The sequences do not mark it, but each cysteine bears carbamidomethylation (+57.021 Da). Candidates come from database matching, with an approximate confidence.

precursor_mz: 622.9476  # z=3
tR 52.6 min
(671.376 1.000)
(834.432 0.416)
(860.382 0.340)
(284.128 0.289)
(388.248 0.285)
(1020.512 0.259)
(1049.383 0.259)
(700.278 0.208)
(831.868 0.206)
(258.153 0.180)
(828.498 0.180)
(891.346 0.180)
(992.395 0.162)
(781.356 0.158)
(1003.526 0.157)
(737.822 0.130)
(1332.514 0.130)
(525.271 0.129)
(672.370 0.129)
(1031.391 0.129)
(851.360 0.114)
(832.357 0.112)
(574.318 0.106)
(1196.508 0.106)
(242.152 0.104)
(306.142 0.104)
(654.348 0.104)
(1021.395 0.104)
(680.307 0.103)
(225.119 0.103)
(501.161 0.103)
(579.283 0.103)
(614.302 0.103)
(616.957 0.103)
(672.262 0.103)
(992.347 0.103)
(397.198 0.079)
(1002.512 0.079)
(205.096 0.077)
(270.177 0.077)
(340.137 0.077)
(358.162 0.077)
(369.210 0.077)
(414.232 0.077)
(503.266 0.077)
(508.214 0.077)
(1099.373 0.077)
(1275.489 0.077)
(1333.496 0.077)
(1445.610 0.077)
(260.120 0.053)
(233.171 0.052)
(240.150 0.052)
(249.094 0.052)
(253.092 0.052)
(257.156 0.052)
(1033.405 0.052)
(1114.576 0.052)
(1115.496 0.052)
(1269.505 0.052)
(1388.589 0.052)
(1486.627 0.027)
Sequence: FGTSDSDHWYPADLQK
Confidence: 0.99
PTMs: none | Elemental formula: C84H115N21O28 | Monoisotopic mass: 1865.8220 Da | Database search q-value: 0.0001 | Protein's organism: Oncorhynchus mykiss
Interpreted peaks: 205.096 = b2 | 253.092 = int. DH | 306.142 = b3 | 388.248 = y3 | 574.318 = y5 | 579.283 = y9 2+ | 654.348 = y6-NH3 | 671.376 = y6 | 680.307 = y11 2+ | 737.822 = y12 2+ | 781.356 = y13 2+ | 831.868 = y14 2+ | 834.432 = y7 | 860.382 = y15 2+ | 1002.512 = y8-H2O | 1020.512 = y8 | 1033.405 = b9 | 1275.489 = b11-H2O

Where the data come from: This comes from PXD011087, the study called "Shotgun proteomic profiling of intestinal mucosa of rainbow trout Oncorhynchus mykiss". The analysed material came from Oncorhynchus mykiss. Recorded for this sample: material: posterior intestinal mucosa; treatment: Yersinia ruckeri biotype 1 (CSF007-82) bath exposure; time: 3 days post exposure; extract: FASP tryptic digest. Protein digestion was performed with trypsin. Acquired on TripleTOF 5600.